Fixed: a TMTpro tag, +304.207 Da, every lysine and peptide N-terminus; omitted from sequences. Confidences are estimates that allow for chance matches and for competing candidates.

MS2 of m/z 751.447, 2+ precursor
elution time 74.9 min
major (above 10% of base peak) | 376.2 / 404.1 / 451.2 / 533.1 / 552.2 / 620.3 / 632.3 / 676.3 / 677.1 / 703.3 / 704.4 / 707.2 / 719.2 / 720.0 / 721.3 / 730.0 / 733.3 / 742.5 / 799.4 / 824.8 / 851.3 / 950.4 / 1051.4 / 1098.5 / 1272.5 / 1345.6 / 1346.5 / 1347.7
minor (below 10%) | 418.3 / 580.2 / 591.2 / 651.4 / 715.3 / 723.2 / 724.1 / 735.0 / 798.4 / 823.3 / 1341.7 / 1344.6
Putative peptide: VGNEFVTK - high
Modified residues: only the fixed ones; Theoretical neutral mass: 1500.8797 Da; Observed mass: 1500.879 Da; Stretches of unproven order: G2-E4
Fragment matches:
451.2,y1 +K
552.2,y2 +T
651.4,y3 +V
798.4,y4 +F
1098.5,y7 +GNE
404.1,b1 +V
851.3,b5
950.4,b6 +V
1051.4,b7 +T
376.2,a1
676.3,a4
823.3,a5
742.5,prec-H2O++

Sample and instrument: Derived from Homo sapiens. Digest: trypsin. Fragmentation was carried out by CID, with Orbitrap Fusion Lumos as the instrument. Fragments were measured at unit resolution, so match them within 0.5 m/z.